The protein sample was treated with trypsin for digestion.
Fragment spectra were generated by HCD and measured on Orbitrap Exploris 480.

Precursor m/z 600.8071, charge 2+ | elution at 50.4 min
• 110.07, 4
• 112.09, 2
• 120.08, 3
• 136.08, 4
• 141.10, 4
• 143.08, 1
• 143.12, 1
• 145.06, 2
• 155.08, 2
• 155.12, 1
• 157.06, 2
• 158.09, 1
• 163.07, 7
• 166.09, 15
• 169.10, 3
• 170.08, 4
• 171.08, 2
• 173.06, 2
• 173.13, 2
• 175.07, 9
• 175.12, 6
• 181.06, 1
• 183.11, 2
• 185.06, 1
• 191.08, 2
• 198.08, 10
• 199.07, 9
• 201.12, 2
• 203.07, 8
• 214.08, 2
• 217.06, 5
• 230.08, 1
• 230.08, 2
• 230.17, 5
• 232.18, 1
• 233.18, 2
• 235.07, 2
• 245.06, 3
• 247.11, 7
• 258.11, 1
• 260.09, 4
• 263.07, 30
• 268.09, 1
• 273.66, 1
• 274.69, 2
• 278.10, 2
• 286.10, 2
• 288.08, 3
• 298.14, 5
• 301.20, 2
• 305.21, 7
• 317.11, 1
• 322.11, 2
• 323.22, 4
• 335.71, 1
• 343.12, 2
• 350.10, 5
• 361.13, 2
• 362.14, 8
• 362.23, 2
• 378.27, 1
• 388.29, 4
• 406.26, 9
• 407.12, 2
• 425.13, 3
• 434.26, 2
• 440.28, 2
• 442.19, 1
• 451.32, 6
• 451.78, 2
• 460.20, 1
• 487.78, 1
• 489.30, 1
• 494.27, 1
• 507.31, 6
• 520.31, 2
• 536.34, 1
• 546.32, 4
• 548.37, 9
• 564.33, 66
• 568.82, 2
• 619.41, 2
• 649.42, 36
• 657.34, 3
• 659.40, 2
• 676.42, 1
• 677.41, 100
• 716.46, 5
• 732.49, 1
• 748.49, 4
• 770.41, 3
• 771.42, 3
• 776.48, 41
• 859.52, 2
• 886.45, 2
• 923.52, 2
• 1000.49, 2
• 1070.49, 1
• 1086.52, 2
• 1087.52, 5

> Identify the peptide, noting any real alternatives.
(+304.21)-TTGIVM(+15.99)DSG, high, 99%

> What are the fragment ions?
y2 +SG 163.07
y3 +D 278.10
y4 +M(+15.99) 425.13
b1 +(+304.21)-T 406.26
b2 +T 507.31
b3 +G 564.33
b4 +I 677.41
b5 +V 776.48
b6 +M(+15.99) 923.52
y2-H2O 145.06
y3-H2O 260.09
y4-CH4SO 361.13
y4-H2O 407.12
y5-CH4SO 460.20
b2-H2O 489.30
b3-H2O 546.32
b4-H2O 659.40
b6-CH4SO 859.52
a1 378.27
a3 536.34
a4 649.42
a5 748.49
internal DS-CO 175.07
internal DS-H2O 185.06
internal DS 203.07
internal M(+15.99)D-CO 235.07
internal VM(+15.99) 247.11
internal M(+15.99)D 263.07
internal M(+15.99)DS 350.10
internal VM(+15.99)D 362.14
tag ion 305.21